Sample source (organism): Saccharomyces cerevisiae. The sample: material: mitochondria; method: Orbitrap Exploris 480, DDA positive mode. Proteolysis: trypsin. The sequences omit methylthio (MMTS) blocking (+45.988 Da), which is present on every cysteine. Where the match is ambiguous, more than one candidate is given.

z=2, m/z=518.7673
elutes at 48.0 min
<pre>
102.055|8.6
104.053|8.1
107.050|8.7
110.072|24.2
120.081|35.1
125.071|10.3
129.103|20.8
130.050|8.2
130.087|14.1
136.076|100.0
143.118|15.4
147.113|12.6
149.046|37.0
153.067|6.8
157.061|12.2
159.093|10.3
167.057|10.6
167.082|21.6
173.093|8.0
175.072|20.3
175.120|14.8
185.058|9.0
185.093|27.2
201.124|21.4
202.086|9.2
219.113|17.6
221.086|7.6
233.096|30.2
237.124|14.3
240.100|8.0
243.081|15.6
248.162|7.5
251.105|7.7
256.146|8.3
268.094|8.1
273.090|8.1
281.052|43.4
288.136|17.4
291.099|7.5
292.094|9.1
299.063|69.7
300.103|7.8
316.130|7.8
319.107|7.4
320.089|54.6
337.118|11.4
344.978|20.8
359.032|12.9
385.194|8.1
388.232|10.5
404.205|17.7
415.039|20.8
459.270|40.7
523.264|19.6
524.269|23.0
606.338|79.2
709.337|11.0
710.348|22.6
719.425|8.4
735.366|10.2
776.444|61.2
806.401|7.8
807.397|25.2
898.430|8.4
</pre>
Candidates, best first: {"EMGLFANVR": "99%"}
Modifications: none
Calculated monoisotopic mass: 1035.5172 Da
Precursor error: +2.8 ppm
Bond coverage: 6 of 8
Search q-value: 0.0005
Protein's organism: Saccharomyces cerevisiae
Measured neutral mass: 1035.520 Da
Order not fixed by the main ion series: E1-M2, N7-V8
Peaks accounted for:
- a1, 102.06
- M immonium, 104.05
- F immonium, 120.08
- y1, 175.12
- a2, 233.10
- b2-H2O, 243.08
- b3-H2O, 300.10
- y3, 388.23
- y4, 459.27
- y5, 606.34
- y6, 719.43
- y7, 776.44